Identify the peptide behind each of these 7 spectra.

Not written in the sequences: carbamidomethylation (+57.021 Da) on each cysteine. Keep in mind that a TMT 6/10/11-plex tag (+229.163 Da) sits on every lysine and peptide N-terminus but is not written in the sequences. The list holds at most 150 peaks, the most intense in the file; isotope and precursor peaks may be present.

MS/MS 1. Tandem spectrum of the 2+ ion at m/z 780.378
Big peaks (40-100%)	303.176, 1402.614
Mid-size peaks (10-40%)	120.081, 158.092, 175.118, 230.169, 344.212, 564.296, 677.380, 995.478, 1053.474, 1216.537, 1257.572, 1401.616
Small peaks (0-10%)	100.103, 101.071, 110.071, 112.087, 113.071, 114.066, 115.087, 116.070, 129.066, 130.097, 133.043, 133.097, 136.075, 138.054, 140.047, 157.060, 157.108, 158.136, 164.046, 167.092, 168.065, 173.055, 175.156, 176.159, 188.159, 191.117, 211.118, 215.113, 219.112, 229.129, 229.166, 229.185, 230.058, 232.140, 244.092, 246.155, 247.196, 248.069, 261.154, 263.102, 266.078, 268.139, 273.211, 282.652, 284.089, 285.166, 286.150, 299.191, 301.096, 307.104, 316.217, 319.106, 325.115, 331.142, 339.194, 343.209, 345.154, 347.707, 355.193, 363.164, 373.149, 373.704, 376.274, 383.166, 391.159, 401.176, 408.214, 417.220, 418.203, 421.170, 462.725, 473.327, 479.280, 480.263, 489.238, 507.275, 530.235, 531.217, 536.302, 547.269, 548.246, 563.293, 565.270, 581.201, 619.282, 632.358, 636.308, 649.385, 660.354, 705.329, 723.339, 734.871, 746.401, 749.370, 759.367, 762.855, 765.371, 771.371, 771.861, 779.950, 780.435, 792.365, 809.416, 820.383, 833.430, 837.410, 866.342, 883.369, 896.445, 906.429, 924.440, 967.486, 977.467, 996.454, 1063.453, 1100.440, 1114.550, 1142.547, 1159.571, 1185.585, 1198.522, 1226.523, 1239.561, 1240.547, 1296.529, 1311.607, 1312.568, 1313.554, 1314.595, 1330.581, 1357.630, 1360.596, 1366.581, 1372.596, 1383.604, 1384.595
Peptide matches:
1. NYGICSAFDGAR - 99%
Protein: Uncharacterized protein (NEMVEDRAFT_v1g244093, A7SB97) | Species: Nematostella vectensis | Precursor neutral mass: 1558.741 Da
Fragment matches: 175.118 -> y1 | 246.155 -> y2 | 303.176 -> y3 | 418.203 -> y4 | 565.270 -> y5 | 636.308 -> y6 | 723.339 -> y7 | 883.369 -> y8 | 996.454 -> y9 | 1053.474 -> y10 | 1216.537 -> y11 | 344.212 -> b1 | 507.275 -> b2 | 564.296 -> b3 | 677.380 -> b4 | 837.410 -> b5 | 924.440 -> b6 | 995.478 -> b7 | 1142.547 -> b8 | 1257.572 -> b9 | 1314.595 -> b10 | 157.108 -> y1-H2O | 158.092 -> y1-NH3 | 229.129 -> y2-NH3 | 285.166 -> y3-H2O | 286.150 -> y3-NH3 | 401.176 -> y4-NH3 | 548.246 -> y5-NH3 | 619.282 -> y6-NH3 | 705.329 -> y7-H2O | 866.342 -> y8-NH3 | 1198.522 -> y11-H2O | 547.269 -> b3-NH3 | 660.354 -> b4-NH3 | 820.383 -> b5-NH3 | 906.429 -> b6-H2O | 977.467 -> b7-H2O | 1239.561 -> b9-H2O | 1240.547 -> b9-NH3 | 316.217 -> a1 | 479.280 -> a2 | 536.302 -> a3 | 649.385 -> a4 | 809.416 -> a5 | 896.445 -> a6 | 967.486 -> a7 | 1114.550 -> a8 | 771.371 -> prec-H2O++ | 771.861 -> prec-NH3++ | 101.071 -> int. GA-CO | 129.066 -> int. GA | 173.055 -> int. DG | 191.117 -> int. AF-CO | 219.112 -> int. AF | 230.058 -> int. CS-H2O | 244.092 -> int. DGA | 248.069 -> int. CS | 263.102 -> int. FD | 301.096 -> int. CSA-H2O | 319.106 -> int. CSA | 331.142 -> int. GIC | 391.159 -> int. AFDG | 421.170 -> int. SAFD | 112.087 -> imm(R-NH3) | 120.081 -> imm(F) | 133.043 -> imm(C(cam)) | 136.075 -> imm(Y) | 230.169 -> tag ion

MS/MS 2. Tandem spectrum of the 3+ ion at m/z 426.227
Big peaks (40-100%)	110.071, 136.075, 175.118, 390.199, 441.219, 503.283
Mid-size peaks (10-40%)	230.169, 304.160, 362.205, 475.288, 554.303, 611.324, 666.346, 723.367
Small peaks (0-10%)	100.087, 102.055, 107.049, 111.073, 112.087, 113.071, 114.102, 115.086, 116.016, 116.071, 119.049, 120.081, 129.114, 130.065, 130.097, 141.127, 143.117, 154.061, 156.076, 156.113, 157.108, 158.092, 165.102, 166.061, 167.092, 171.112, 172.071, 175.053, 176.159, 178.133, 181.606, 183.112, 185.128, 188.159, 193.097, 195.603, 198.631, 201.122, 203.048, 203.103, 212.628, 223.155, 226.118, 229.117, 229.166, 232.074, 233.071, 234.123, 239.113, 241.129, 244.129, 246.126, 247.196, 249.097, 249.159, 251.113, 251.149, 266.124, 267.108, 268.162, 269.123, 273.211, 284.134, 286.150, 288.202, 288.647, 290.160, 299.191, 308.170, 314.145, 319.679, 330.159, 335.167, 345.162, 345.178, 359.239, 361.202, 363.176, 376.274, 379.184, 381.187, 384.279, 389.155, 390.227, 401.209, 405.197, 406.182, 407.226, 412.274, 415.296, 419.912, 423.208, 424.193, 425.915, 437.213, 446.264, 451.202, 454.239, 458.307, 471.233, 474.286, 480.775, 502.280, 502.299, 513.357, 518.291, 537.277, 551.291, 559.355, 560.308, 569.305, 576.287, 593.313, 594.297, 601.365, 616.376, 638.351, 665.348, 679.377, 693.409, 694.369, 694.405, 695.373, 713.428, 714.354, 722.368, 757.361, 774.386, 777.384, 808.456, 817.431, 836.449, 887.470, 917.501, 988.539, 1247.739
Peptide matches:
1. CLYGIHER - 99%
Protein: Cilia- and flagella-associated protein 61 N-terminal domain-containing protein (NEMVEDRAFT_v1g245069, A7SG85) | Species: Nematostella vectensis | Precursor neutral mass: 1275.659 Da
Fragment matches: 175.118 -> y1 | 304.160 -> y2 | 441.219 -> y3 | 554.303 -> y4 | 611.324 -> y5 | 774.386 -> y6 | 887.470 -> y7 | 390.199 -> b1 | 503.283 -> b2 | 666.346 -> b3 | 723.367 -> b4 | 836.449 -> b5 | 157.108 -> y1-H2O | 158.092 -> y1-NH3 | 286.150 -> y2-H2O | 423.208 -> y3-H2O | 424.193 -> y3-NH3 | 537.277 -> y4-NH3 | 593.313 -> y5-H2O | 594.297 -> y5-NH3 | 757.361 -> y6-NH3 | 379.184 -> y6-NH3++ | 362.205 -> a1 | 475.288 -> a2 | 638.351 -> a3 | 695.373 -> a4 | 808.456 -> a5 | 143.117 -> int. GI-CO | 171.112 -> int. GI | 223.155 -> int. IH-CO | 239.113 -> int. HE-CO | 249.097 -> int. HE-H2O | 251.149 -> int. IH | 267.108 -> int. HE | 308.170 -> int. GIH | 437.213 -> int. GIHE | 471.233 -> int. YGIH | 102.055 -> imm(E) | 110.071 -> imm(H) | 112.087 -> imm(R-NH3) | 129.114 -> imm(R) | 136.075 -> imm(Y) | 230.169 -> tag ion | 111.073 -> imm(H) iso1

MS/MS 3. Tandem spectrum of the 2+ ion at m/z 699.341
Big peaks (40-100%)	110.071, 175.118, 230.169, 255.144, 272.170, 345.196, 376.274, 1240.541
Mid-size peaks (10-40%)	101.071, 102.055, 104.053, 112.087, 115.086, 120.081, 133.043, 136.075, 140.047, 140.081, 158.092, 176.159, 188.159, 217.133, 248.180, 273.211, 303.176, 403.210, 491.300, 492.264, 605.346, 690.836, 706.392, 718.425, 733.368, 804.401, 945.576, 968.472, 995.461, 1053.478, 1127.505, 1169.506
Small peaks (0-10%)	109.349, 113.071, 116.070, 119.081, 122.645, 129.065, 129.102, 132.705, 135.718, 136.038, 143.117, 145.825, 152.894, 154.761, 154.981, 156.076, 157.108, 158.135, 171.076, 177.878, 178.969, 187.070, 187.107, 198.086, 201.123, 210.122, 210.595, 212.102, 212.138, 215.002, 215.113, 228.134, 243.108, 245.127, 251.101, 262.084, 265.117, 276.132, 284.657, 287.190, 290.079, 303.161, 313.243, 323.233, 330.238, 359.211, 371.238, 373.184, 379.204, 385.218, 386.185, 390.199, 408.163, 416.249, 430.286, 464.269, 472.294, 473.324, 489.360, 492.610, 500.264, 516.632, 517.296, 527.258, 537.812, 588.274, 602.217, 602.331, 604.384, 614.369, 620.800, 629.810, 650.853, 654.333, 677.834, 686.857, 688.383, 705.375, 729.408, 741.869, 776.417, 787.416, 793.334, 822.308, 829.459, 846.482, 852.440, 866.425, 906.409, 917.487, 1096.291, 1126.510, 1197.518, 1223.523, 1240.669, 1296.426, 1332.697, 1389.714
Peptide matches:
1. DFLTCEMPR - 99%
Protein: Tripeptidyl-peptidase 1 (NEMVEDRAFT_v1g242624, A7S3J9) | Species: Nematostella vectensis | Precursor neutral mass: 1396.667 Da
Fragment matches: 175.118 -> y1 | 272.170 -> y2 | 403.210 -> y3 | 793.334 -> y6 | 906.409 -> y7 | 1053.478 -> y8 | 345.196 -> b1 | 492.264 -> b2 | 605.346 -> b3 | 706.392 -> b4 | 866.425 -> b5 | 995.461 -> b6 | 1126.510 -> b7 | 157.108 -> y1-H2O | 158.092 -> y1-NH3 | 255.144 -> y2-NH3 | 386.185 -> y3-NH3 | 688.383 -> b4-H2O | 464.269 -> a2 | 102.055 -> imm(E) | 104.053 -> imm(M) | 112.087 -> imm(R-NH3) | 120.081 -> imm(F) | 133.043 -> imm(C(cam)) | 230.169 -> tag ion

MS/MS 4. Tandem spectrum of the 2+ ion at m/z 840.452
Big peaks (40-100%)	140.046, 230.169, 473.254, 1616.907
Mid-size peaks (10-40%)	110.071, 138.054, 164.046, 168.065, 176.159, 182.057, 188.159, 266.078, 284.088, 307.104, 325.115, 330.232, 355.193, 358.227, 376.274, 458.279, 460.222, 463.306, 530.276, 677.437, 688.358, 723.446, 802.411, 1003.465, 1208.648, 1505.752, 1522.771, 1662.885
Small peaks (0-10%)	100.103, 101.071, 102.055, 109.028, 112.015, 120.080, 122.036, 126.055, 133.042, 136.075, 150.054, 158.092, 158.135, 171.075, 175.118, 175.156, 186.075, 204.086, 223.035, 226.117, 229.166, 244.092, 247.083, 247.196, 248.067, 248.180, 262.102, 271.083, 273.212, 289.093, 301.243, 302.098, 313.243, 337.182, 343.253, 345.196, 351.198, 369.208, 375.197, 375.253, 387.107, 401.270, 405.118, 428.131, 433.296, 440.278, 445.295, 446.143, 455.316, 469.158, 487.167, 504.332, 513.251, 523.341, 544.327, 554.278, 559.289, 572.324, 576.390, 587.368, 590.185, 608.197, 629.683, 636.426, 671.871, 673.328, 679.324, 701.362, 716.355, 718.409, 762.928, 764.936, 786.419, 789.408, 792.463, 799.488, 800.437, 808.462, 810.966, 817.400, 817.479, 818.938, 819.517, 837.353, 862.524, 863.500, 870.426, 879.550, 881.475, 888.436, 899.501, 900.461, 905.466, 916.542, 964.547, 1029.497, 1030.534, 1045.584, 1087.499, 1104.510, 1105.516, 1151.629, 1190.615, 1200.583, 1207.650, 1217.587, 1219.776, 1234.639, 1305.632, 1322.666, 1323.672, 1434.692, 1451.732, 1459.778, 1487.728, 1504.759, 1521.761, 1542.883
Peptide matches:
1. QDGWTADTLSK - 99%
Protein: Stereocilin LRR domain-containing protein (NEMVEDRAFT_v1g200209, A7RPL8) | Species: Nematostella vectensis | Precursor neutral mass: 1678.889 Da
Fragment matches: 376.274 -> y1 | 463.306 -> y2 | 576.390 -> y3 | 677.437 -> y4 | 792.463 -> y5 | 863.500 -> y6 | 964.547 -> y7 | 1207.650 -> y9 | 1322.666 -> y10 | 358.227 -> b1 | 473.254 -> b2 | 530.276 -> b3 | 716.355 -> b4 | 817.400 -> b5 | 888.436 -> b6 | 1003.465 -> b7 | 1104.510 -> b8 | 1217.587 -> b9 | 445.295 -> y2-H2O | 1190.615 -> y9-NH3 | 513.251 -> b3-NH3 | 870.426 -> b6-H2O | 330.232 -> a1 | 688.358 -> a4 | 789.408 -> a5 | 101.071 -> imm(Q) | 230.169 -> tag ion

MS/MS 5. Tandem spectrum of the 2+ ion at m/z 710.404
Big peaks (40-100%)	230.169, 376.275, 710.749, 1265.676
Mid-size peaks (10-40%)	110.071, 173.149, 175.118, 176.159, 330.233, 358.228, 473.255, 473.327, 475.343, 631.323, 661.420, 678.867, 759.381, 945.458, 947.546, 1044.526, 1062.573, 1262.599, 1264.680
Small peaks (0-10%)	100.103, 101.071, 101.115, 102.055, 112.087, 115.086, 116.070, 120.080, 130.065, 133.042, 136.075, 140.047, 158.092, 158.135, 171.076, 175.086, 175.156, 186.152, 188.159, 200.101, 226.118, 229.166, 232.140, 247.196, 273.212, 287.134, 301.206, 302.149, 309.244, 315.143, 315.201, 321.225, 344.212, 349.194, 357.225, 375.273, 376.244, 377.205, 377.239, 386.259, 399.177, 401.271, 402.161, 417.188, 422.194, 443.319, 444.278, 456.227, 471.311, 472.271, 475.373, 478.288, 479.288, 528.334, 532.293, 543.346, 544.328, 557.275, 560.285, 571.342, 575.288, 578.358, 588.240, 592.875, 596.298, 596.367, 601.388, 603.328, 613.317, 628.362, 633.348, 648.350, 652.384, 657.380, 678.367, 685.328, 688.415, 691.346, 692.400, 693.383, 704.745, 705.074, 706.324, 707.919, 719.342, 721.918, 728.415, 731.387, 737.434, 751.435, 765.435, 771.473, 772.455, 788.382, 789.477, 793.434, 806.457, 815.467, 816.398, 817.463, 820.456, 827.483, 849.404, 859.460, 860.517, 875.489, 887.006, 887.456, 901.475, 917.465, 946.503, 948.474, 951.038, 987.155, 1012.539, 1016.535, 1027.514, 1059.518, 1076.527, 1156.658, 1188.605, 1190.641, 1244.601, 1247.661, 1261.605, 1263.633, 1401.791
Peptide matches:
1. QDSAQWVK - 99%
Protein: Uncharacterized protein (NEMVEDRAFT_v1g247592, A7SV43) | Species: Nematostella vectensis | Precursor neutral mass: 1418.793 Da
Fragment matches: 376.275 -> y1 | 475.343 -> y2 | 661.420 -> y3 | 789.477 -> y4 | 860.517 -> y5 | 947.546 -> y6 | 1062.573 -> y7 | 358.228 -> b1 | 473.255 -> b2 | 560.285 -> b3 | 631.323 -> b4 | 759.381 -> b5 | 945.458 -> b6 | 1044.526 -> b7 | 771.473 -> y4-H2O | 772.455 -> y4-NH3 | 456.227 -> b2-NH3 | 613.317 -> b4-H2O | 330.233 -> a1 | 532.293 -> a3 | 603.328 -> a4 | 731.387 -> a5 | 917.465 -> a6 | 1016.535 -> a7 | 287.134 -> int. SAQ | 402.161 -> int. DSAQ | 101.071 -> imm(Q) | 230.169 -> tag ion

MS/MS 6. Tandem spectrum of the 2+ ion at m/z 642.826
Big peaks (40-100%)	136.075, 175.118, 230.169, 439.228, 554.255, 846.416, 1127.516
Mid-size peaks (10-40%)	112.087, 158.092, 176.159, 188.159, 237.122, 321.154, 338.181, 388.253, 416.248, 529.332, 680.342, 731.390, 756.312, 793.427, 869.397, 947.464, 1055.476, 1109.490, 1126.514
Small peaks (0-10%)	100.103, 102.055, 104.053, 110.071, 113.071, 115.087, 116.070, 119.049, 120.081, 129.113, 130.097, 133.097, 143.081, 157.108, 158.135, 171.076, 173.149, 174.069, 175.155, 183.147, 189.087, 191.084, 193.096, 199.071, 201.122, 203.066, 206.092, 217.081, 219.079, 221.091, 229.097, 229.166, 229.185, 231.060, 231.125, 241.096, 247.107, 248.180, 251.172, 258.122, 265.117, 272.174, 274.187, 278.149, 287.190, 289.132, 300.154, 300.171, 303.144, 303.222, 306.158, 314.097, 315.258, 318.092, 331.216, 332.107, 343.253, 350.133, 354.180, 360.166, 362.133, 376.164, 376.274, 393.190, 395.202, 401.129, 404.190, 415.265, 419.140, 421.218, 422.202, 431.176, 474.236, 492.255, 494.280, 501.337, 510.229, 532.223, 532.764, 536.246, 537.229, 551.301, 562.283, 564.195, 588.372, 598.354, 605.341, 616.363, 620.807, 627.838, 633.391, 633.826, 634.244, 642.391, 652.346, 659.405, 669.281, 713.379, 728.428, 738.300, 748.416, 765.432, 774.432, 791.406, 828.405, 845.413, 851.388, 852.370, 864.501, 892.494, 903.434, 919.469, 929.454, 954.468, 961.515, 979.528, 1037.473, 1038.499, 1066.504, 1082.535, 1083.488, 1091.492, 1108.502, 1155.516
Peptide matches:
1. WLSDDTYR - 99%
Protein: Dipeptidyl-peptidase IV (NEMVEDRAFT_v1g197301, A7RHS0) | Species: Nematostella vectensis | Precursor neutral mass: 1283.637 Da
Fragment matches: 175.118 -> y1 | 338.181 -> y2 | 439.228 -> y3 | 554.255 -> y4 | 669.281 -> y5 | 756.312 -> y6 | 869.397 -> y7 | 416.248 -> b1 | 529.332 -> b2 | 616.363 -> b3 | 731.390 -> b4 | 846.416 -> b5 | 947.464 -> b6 | 157.108 -> y1-H2O | 158.092 -> y1-NH3 | 321.154 -> y2-NH3 | 421.218 -> y3-H2O | 422.202 -> y3-NH3 | 536.246 -> y4-H2O | 537.229 -> y4-NH3 | 738.300 -> y6-H2O | 851.388 -> y7-H2O | 852.370 -> y7-NH3 | 598.354 -> b3-H2O | 713.379 -> b4-H2O | 828.405 -> b5-H2O | 929.454 -> b6-H2O | 388.253 -> a1 | 501.337 -> a2 | 588.372 -> a3 | 919.469 -> a6 | 189.087 -> int. DT-CO | 199.071 -> int. DT-H2O | 201.122 -> int. LS | 203.066 -> int. SD | 217.081 -> int. DT | 231.060 -> int. DD | 237.122 -> int. TY-CO | 247.107 -> int. TY-H2O | 265.117 -> int. TY | 314.097 -> int. DDT-H2O | 318.092 -> int. SDD | 332.107 -> int. DDT | 419.140 -> int. SDDT | 431.176 -> int. LSDD | 112.087 -> imm(R-NH3) | 129.113 -> imm(R) | 136.075 -> imm(Y) | 230.169 -> tag ion

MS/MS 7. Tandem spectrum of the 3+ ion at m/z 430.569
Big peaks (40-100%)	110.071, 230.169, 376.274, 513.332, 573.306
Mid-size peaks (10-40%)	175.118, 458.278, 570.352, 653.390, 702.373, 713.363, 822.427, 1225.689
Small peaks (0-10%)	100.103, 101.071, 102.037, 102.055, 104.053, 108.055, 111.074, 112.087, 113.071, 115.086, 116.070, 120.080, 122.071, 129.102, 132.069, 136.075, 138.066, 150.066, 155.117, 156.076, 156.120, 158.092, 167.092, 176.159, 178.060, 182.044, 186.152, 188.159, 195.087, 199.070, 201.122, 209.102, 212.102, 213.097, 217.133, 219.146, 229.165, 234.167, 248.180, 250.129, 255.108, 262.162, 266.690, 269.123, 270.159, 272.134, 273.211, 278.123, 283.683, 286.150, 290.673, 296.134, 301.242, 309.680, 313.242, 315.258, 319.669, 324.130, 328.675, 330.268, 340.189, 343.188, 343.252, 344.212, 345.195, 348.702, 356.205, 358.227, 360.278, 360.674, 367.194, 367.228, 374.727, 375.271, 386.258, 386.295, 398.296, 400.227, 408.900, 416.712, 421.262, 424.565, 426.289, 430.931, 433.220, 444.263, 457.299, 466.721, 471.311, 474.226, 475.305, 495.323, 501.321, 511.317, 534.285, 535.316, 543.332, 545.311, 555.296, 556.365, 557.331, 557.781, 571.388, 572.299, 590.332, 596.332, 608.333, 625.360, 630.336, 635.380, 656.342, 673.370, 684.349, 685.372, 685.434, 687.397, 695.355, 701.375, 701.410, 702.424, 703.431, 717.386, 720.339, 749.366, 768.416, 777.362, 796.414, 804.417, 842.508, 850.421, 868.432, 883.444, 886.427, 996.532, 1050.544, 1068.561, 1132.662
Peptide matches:
1. IDDM[Oxidation]GHK - 99%
Protein: acyl-CoA oxidase (NEMVEDRAFT_v1g60573, A7SKL5) | Species: Nematostella vectensis | Precursor neutral mass: 1288.685 Da
Fragment matches: 376.274 -> y1 | 513.332 -> y2 | 570.352 -> y3 | 717.386 -> y4 | 416.712 -> y5++ | 474.226 -> y6++ | 343.252 -> b1 | 458.278 -> b2 | 573.306 -> b3 | 720.339 -> b4 | 777.362 -> b5 | 495.323 -> y2-H2O | 653.390 -> y4-CH4SO | 768.416 -> y5-CH4SO | 883.444 -> y6-CH4SO | 555.296 -> b3-H2O | 656.342 -> b4-CH4SO | 713.363 -> b5-CH4SO | 850.421 -> b6-CH4SO | 315.258 -> a1 | 545.311 -> a3 | 749.366 -> a5 | 424.565 -> prec-H2O+++ | 167.092 -> int. GH-CO | 195.087 -> int. GH | 104.053 -> imm(M) | 110.071 -> imm(H) | 230.169 -> tag ion | 111.074 -> imm(H) iso1

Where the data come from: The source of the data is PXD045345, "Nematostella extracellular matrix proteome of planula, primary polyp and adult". The analysed material came from Nematostella vectensis. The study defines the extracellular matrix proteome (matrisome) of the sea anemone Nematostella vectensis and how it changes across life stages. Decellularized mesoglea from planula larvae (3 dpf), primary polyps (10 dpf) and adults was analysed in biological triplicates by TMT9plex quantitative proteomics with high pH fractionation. The peptides come from proteins digested with trypsin. The instrument used was Q Exactive.